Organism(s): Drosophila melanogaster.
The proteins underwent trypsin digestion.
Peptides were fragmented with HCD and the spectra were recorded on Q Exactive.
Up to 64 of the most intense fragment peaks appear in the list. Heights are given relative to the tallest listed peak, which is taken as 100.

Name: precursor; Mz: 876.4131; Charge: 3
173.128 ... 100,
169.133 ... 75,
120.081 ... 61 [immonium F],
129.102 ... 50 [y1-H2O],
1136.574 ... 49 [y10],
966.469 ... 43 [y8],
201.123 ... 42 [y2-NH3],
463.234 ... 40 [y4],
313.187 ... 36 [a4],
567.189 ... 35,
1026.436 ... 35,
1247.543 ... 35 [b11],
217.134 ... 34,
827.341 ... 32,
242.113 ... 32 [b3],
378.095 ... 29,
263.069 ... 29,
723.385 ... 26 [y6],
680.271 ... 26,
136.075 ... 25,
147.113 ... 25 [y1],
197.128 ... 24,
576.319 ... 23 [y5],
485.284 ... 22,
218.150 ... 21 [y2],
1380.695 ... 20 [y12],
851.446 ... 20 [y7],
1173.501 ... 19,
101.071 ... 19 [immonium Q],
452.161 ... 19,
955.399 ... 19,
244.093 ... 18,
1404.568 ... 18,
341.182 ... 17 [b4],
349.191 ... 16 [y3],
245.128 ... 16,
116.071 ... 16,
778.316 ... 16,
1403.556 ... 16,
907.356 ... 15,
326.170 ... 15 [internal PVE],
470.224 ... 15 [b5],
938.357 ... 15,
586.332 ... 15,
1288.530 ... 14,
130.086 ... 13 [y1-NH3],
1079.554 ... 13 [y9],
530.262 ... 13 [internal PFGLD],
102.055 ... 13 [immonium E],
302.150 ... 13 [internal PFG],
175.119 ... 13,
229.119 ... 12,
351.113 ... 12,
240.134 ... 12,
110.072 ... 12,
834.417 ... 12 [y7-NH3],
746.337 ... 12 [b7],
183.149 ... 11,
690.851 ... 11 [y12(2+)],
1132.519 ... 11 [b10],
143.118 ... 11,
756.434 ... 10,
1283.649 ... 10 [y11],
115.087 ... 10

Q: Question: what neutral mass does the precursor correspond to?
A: In daltons, 2626.217, from (m/z − 1.00728) × 3.

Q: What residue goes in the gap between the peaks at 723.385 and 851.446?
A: Taking the difference yields 128.061, in agreement with glutamine (Q), residue mass 128.059.

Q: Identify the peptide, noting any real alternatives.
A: SGPVEFEKEEDPFGLDQFLNMAK, 0.99